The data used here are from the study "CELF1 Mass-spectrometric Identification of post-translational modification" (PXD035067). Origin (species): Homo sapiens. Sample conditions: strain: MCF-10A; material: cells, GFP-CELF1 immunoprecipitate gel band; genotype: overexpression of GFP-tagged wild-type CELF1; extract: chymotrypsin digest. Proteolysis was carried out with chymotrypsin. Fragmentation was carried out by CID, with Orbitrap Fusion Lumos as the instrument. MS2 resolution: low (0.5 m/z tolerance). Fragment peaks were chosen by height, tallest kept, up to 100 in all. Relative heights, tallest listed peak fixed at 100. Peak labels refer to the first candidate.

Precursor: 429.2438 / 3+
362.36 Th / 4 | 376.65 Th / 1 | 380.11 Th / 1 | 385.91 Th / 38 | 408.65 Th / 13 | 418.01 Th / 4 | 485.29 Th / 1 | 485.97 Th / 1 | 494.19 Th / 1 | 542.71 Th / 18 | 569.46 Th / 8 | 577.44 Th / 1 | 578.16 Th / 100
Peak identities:
m/z 385.91: b7++
m/z 542.71: b10++
m/z 578.16: b11++
Top candidate: TRKAALEAQNAL
Confidence: 0.90
Chemical formula: C54H96N18O18 | Precursor error: -4.2 ppm | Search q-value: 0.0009 | Neutral mass: 1284.710 Da